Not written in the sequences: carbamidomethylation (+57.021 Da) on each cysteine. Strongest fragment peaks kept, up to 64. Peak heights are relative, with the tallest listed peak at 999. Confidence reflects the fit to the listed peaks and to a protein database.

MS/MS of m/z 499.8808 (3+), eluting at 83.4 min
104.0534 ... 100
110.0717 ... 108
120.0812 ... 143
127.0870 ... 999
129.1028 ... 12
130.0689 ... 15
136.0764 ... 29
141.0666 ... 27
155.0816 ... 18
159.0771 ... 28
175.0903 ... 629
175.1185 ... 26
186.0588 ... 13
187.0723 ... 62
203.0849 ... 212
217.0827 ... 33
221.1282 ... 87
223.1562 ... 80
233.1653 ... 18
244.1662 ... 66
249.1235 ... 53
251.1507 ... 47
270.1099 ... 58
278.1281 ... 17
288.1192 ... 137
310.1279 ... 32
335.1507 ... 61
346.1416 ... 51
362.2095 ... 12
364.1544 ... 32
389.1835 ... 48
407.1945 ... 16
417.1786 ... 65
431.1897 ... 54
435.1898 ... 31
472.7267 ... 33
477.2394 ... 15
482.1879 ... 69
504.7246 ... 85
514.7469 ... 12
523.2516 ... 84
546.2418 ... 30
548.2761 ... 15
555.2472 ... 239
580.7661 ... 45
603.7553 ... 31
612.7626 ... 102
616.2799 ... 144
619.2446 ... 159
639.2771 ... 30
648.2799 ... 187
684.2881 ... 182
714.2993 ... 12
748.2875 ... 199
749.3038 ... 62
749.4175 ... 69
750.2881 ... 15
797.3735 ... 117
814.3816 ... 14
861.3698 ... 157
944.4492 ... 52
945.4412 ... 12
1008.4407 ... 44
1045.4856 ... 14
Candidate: AMADTFLEHM[Oxidation]CR (confidence 99%)
Modifications: oxidation on M10; Share of listed intensity explained: 68%; Bonds covered: 10 of 11; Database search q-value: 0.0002; Precursor neutral mass: 1496.621 Da; Peptide ends: one end was not made by the enzyme
Assignments: imm(M) = 104.0534 | imm(H) = 110.0717 | imm(F) = 120.0812 | internal AD-CO = 159.0771 | a2 = 175.0903 | y1 = 175.1185 | internal AD = 187.0723 | b2 = 203.0849 | internal DT = 217.0827 | internal TF-CO = 221.1282 | internal TF = 249.1235 | internal ADT-H2O = 270.1099 | y4-CH4SO²⁺ = 278.1281 | internal ADT = 288.1192 | y4²⁺ = 310.1279 | y2 = 335.1507 | internal TFL = 362.2095 | y6²⁺ = 431.1897 | internal ADTF = 435.1898 | y7-CH4SO²⁺ = 472.7267 | y3 = 482.1879 | y7²⁺ = 504.7246 | y8-CH4SO²⁺ = 523.2516 | y8-H2O²⁺ = 546.2418 | y8²⁺ = 555.2472 | y9-CH4SO²⁺ = 580.7661 | y9-H2O²⁺ = 603.7553 | y9²⁺ = 612.7626 | y10-CH4SO²⁺ = 616.2799 | y4 = 619.2446 | y10-H2O²⁺ = 639.2771 | y10²⁺ = 648.2799 | y5-CH4SO = 684.2881 | y5 = 748.2875 | y6-CH4SO = 797.3735 | y6 = 861.3698 | y7 = 1008.4407 | y8-CH4SO = 1045.4856

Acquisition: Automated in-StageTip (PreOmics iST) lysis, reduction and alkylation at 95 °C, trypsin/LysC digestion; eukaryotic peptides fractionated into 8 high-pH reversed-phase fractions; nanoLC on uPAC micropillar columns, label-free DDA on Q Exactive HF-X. Recorded for this sample: organism: Gallus gallus; fraction: high-pH fraction 7. The protease used was trypsin. The peptide ions were fragmented by HCD.